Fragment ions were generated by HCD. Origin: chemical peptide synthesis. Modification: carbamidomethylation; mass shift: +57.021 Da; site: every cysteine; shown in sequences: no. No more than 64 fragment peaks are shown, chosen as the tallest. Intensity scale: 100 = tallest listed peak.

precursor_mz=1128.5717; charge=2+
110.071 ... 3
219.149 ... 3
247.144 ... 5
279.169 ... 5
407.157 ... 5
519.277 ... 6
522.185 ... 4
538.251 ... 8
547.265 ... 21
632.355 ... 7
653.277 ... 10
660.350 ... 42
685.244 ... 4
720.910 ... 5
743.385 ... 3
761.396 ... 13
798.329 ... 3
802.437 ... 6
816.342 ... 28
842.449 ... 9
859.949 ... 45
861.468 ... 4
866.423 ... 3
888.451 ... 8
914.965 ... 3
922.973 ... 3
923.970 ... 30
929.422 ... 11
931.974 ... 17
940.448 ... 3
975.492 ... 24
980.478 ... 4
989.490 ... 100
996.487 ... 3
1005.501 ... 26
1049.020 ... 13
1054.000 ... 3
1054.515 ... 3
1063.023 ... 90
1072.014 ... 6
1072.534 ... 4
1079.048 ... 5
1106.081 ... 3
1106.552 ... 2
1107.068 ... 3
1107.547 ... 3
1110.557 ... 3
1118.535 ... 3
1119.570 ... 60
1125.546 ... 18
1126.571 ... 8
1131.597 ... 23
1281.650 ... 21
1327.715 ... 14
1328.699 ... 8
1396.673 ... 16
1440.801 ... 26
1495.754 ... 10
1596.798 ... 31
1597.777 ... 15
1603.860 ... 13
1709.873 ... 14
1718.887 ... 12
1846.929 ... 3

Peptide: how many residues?
19 residues.

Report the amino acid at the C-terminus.
The residue is leucine or isoleucine (L/I).

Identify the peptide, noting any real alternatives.
VFYHLTVDRPVIYDGSDFL (0.99)

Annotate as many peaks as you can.
y2 (279.169) | y5 (538.251) | y6 (653.277) | y7 (816.342) | y8 (929.422) | y10 (1125.546) | y11 (1281.650) | y12 (1396.673) | y13 (1495.754) | y14 (1596.798) | y15 (1709.873) | y16 (1846.929) | y16^2+ (923.970) | y17^2+ (1005.501) | b2 (247.144) | b4 (547.265) | b5 (660.350) | b6 (761.396) | b8 (975.492) | b9 (1131.597) | b11 (1327.715) | b12 (1440.801) | b12^2+ (720.910) | b13 (1603.860) | b13^2+ (802.437) | b14 (1718.887) | b14^2+ (859.949) | b15^2+ (888.451) | b16^2+ (931.974) | b17^2+ (989.490) | b18^2+ (1063.023) | y7-18 (798.329) | y16-18^2+ (914.965) | y17-18^2+ (996.487) | b6-18 (743.385) | b7-18 (842.449) | b16-18^2+ (922.973) | b17-18^2+ (980.478) | b18-17^2+ (1054.515) | a2 (219.149) | a5 (632.355) | prec-18^2+ (1119.570) | int GSDF (407.157) | immonium H (110.071)